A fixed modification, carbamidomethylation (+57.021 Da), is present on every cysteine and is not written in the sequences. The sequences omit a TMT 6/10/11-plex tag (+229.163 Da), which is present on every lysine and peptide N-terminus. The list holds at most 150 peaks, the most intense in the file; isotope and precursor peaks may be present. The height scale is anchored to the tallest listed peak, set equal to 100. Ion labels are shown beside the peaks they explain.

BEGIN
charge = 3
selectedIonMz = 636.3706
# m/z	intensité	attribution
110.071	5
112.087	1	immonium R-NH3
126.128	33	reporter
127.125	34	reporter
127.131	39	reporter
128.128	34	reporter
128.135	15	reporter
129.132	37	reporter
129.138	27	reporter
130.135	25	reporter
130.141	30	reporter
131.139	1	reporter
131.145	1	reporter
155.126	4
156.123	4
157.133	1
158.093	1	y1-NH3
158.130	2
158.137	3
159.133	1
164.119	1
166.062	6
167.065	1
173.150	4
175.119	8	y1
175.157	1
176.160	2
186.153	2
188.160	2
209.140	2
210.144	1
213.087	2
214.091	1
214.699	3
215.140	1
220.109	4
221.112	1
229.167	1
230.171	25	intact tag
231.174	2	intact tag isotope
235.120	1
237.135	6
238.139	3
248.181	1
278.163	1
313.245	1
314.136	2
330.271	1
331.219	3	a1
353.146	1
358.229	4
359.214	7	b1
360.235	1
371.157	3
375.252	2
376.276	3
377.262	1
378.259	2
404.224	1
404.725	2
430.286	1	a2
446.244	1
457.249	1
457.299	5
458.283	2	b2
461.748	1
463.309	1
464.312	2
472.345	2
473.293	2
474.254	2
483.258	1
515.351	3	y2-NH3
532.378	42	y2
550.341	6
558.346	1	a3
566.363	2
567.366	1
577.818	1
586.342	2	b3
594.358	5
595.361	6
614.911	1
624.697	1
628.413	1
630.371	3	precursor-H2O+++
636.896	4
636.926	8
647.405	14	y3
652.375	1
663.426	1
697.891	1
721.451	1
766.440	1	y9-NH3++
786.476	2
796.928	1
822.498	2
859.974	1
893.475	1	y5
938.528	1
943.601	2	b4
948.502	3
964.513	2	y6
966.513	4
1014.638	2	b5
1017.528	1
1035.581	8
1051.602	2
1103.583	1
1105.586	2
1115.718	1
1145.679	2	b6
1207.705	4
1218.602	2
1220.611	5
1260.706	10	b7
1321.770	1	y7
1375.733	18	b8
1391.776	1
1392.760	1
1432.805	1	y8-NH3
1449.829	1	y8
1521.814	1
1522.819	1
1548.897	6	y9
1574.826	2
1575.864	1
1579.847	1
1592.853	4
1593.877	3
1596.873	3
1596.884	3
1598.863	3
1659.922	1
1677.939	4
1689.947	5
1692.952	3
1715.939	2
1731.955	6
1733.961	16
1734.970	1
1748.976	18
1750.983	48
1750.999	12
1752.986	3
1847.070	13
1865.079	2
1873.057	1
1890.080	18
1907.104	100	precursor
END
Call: EVQKAMDDKR
Reliability: confident
Modifications: only the fixed ones; Theoretical neutral mass: 1906.0915 Da; Error: -0.8 ppm; Cleavages seen: 9 of 9; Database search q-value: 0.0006; From protein: ATP-dependent 6-phosphofructokinase, liver type (PFKL, P17858); Position in protein: 357-366; Stretches of unproven order: none

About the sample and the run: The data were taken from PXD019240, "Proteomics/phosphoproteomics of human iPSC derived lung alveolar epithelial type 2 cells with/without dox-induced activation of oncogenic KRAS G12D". The biological material was derived from Homo sapiens. Conditions of this sample: strain: iPSC line with NKX2-1 GFP and SFTPC tdTomato reporters; material: iPSC-derived alveolar epithelial type 2 cells; genotype: doxycycline-inducible KRAS G12D in AAVS1; extract: whole proteome; tmt mix: doxycycline vs vehicle. Proteins were subjected to digestion with trypsin. Run on Q Exactive HF-X. The software merged each recognised isotope cluster into one peak at charge 1.